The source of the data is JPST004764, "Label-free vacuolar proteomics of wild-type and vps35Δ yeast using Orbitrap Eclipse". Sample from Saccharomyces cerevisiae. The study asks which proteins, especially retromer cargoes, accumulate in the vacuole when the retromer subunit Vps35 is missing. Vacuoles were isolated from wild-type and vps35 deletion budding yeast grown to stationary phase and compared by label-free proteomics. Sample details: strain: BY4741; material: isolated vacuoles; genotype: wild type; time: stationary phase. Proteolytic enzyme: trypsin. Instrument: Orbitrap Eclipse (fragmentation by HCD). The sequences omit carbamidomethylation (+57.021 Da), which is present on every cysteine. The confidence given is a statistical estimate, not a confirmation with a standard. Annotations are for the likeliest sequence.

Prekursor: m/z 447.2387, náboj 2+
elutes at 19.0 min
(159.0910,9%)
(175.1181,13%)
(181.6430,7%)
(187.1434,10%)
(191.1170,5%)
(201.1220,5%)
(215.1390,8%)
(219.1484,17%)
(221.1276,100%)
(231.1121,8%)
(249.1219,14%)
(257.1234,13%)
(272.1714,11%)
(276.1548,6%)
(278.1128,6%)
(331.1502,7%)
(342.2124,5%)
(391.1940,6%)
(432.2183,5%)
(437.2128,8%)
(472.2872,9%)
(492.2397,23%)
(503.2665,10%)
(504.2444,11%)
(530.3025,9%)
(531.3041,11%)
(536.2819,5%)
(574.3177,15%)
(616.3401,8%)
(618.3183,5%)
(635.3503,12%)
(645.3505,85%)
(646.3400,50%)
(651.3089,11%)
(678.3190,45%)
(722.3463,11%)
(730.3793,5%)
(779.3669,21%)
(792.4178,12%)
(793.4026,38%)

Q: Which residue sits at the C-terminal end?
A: K, that is, lysine.

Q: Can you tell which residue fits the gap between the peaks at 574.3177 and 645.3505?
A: They sit 71.0328 apart, and that matches alanine (A) (residue mass 71.0371).

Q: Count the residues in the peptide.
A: It contains 8 residues.

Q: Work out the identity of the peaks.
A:
| m/z | ion |
|---|---|
| 221.1276 | a2 |
| 645.3505 | y6 |
| 574.3177 | y5 |
| 249.1219 | b2 |
| 257.1234 | internal AAN |
| 792.4178 | y7 |
| 231.1121 | b2-H2O |
| 391.1940 | b4 |
| 276.1548 | y2 |
| 618.3183 | b6 |

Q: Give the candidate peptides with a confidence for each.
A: TFAANLEK
Match confidence: 99%
Lower-ranked matches: none in contention

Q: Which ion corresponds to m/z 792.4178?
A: At m/z 792.4178 the ion is y7, which denotes the last 7 residues (FAANLEK), charge 1+.

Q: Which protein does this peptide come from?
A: Rotenone-insensitive NADH-ubiquinone oxidoreductase, mitochondrial (NDI1, P32340), residues 207 to 214.

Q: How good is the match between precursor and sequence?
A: The error is -2.9 ppm relative to the theoretical m/z of 447.2400.

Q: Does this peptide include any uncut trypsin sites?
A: None present.